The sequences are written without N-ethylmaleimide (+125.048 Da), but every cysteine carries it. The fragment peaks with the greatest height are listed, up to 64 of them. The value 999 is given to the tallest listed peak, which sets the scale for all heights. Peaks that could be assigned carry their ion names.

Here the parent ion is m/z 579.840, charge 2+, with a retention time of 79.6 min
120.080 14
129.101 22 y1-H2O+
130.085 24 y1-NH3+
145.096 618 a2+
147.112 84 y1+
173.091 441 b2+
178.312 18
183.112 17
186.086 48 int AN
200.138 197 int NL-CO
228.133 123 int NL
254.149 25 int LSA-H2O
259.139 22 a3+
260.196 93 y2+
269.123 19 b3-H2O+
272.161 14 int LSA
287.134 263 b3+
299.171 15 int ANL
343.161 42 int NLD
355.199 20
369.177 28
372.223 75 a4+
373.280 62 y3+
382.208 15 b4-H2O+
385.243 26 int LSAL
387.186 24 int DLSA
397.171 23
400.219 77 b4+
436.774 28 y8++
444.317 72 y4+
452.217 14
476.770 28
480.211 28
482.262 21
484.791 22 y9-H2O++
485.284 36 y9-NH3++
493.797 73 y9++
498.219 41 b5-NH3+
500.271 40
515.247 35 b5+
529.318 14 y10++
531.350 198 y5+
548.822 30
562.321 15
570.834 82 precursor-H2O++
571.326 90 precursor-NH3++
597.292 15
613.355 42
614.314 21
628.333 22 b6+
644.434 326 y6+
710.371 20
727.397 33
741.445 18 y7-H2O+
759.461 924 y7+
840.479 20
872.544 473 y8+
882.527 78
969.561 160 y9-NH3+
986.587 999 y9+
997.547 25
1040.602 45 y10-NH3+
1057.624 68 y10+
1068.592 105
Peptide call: TANLDLSALLK (prob. 0.99)
Chemical formula: C51H91N13O17
Share of listed intensity explained: 90%
Bonds covered: 10 of 10
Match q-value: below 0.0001
Precursor neutral mass: 1157.665 Da
Order not fixed by the main ion series: none

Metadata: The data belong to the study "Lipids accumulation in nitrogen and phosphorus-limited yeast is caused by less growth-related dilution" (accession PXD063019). The study covers Yarrowia lipolytica and Rhodotorula toruloides. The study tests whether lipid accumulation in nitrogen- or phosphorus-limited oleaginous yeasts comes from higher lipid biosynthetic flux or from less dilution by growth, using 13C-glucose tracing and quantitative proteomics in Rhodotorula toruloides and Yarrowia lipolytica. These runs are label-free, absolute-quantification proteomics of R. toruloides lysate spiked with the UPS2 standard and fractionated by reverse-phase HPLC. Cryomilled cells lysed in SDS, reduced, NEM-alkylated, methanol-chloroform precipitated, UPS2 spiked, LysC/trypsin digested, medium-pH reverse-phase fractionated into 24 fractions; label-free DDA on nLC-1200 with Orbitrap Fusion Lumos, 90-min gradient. Conditions of this sample: strain: IFO0880; material: cells; method: label-free data-dependent acquisition, Orbitrap Fusion Lumos. Proteins were cut into peptides with trypsin. Spectra were acquired by HCD fragmentation.